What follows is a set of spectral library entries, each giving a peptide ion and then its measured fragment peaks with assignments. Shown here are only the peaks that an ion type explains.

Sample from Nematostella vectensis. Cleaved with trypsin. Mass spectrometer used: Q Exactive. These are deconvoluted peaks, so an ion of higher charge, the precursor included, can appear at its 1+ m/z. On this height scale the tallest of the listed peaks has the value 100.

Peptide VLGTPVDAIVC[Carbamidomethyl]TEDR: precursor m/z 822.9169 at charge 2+
175.119 (9) [y1+] 185.165 (24) [a2+] 213.160 (22) [b2+] 270.181 (13) [b3+] 312.153 (11) [internal-PVD] 343.233 (6) [a4+]
353.217 (5) [b4-H2O+] 371.229 (8) [b4+] 383.192 (10) [internal-PVDA] 496.277 (5) [internal-PVDAI] 680.262 (11) [y5+] 779.332 (21) [y6+]
892.417 (11) [y7+] 963.457 (14) [y8+] 1078.481 (25) [y9+] 1177.549 (7) [y10+] 1274.601 (100) [y11+] 1414.661 (8) [y13-H2O+]
1432.676 (8) [y13+]
How sure: 0.99

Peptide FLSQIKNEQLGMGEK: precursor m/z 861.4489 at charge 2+
120.081 (10) [imm. F] 129.102 (8) [y1-H2O+] 130.086 (3) [y1-NH3+] 147.113 (6) [y1+] 201.124 (3) [internal-LS] 216.098 (7) [internal-SQ]
233.165 (15) [a2+] 261.160 (12) [b2+] 276.155 (2) [y2+] 329.182 (6) [internal-LSQ] 333.176 (10) [y3+] 348.189 (3) [b3+]
458.238 (5) [b4-H2O+] 464.216 (3) [y4+] 476.251 (5) [b4+] 521.239 (11) [y5+] 561.335 (2) [a5+] 589.333 (3) [b5+]
634.326 (4) [y6+] 678.851 (2) [y12-H2O++] 891.417 (4) [y8+] 1005.463 (13) [y9+] 1115.546 (1) [y10-H2O+] 1133.561 (17) [y10+]
1246.644 (4) [y11+] 1357.677 (2) [y12-NH3+] 1461.736 (23) [y13+] 1574.821 (2) [y14+] 1721.878 (100) [parent+]
How sure: 0.99

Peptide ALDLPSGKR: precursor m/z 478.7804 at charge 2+
70.066 (17) [imm. P] 84.081 (11) [imm. K-NH3] 86.097 (47) [imm. L/I] 112.087 (1) [imm. R-NH3] 157.134 (67) [a2+] 175.119 (14) [y1+]
185.129 (33) [b2+] 201.123 (9) [internal-LD-CO] 229.118 (6) [internal-LD] 272.664 (15) [y5++] 300.155 (85) [b3+] 329.205 (10) [y6++]
360.236 (1) [y3+] 370.206 (2) [internal-PSGK] 385.243 (4) [a4+] 413.234 (1) [b4+] 447.266 (6) [y4+] 469.772 (2) [parent-H2O++]
527.291 (2) [y5-NH3+] 544.320 (100) [y5+] 657.404 (18) [y6+] 772.430 (41) [y7+] 885.517 (7) [y8+]
How sure: 0.99

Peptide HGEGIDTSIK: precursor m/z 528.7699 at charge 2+
74.061 (2) [imm. T] 84.045 (3) [imm. E-H2O] 84.081 (15) [imm. K-NH3] 86.097 (56) [imm. L/I] 110.072 (80) [imm. H] 129.102 (22) [y1-H2O+]
130.086 (16) [y1-NH3+] 147.113 (29) [y1+] 167.093 (3) [a2+] 195.088 (18) [b2+] 260.197 (6) [y2+] 306.119 (4) [b3-H2O+]
324.131 (4) [b3+] 347.227 (2) [y3+] 390.168 (4) [b8-H2O++] 448.276 (12) [y4+] 494.237 (4) [b5+] 609.264 (11) [b6+]
733.406 (4) [y7+] 779.331 (6) [b8-H2O+] 797.342 (6) [b8+] 862.454 (4) [y8+] 892.417 (2) [b9-H2O+] 910.427 (2) [b9+]
919.472 (14) [y9+] 1056.531 (100) [parent+]
How sure: 0.99